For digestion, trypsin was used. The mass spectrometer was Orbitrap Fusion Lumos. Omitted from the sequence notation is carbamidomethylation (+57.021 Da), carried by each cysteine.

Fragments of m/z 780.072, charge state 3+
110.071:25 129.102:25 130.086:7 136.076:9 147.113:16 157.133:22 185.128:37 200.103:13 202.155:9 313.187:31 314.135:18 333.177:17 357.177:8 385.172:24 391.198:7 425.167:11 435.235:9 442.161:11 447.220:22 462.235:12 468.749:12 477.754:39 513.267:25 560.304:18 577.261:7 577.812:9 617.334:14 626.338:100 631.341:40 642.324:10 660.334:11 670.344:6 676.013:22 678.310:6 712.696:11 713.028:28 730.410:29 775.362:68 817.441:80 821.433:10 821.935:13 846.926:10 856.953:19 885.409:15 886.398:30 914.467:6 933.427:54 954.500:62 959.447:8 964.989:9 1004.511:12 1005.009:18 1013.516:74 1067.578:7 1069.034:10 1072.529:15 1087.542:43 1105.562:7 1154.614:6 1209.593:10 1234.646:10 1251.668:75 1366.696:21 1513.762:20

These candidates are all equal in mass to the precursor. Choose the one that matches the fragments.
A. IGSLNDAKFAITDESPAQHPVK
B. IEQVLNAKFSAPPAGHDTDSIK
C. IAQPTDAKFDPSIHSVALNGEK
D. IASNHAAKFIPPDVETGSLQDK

Final answer: C, IAQPTDAKFDPSIHSVALNGEK. b and y ions that find a matching peak: 1 for A, 1 for B, 24 for C and 3 for D.

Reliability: 99%
Peak annotations:
m/z 110.071: immonium H
m/z 129.102: y_1-H2O
m/z 130.086: y_1-NH3
m/z 147.113: y_1
m/z 157.133: a_2
m/z 185.128: b_2
m/z 200.103: internal AQ
m/z 313.187: b_3
m/z 314.135: internal PTD
m/z 333.177: y_3
m/z 385.172: internal PTDA
m/z 391.198: internal KFD
m/z 435.235: internal PSIH
m/z 447.220: y_4
m/z 462.235: internal DAKF
m/z 468.749: y_9-H2O++
m/z 477.754: y_9++
m/z 513.267: internal PTDAK
m/z 560.304: y_5
m/z 577.812: y_11++
m/z 617.334: y_12-H2O++
m/z 626.338: y_12++
m/z 631.341: y_6
m/z 660.334: internal PTDAKF
m/z 676.013: y_19+++
m/z 730.410: y_7
m/z 817.441: y_8
m/z 821.433: y_15++
m/z 821.935: y_15++ isotope
m/z 856.953: y_16++
m/z 914.467: y_17++
m/z 954.500: y_9
m/z 964.989: y_18++
m/z 1004.511: y_19-H2O++
m/z 1005.009: y_19-NH3++
m/z 1013.516: y_19++
m/z 1067.578: y_10
m/z 1069.034: y_20-NH3++
m/z 1087.542: b_10
m/z 1154.614: y_11
m/z 1234.646: y_12-NH3
m/z 1251.668: y_12
m/z 1366.696: y_13
m/z 1513.762: y_14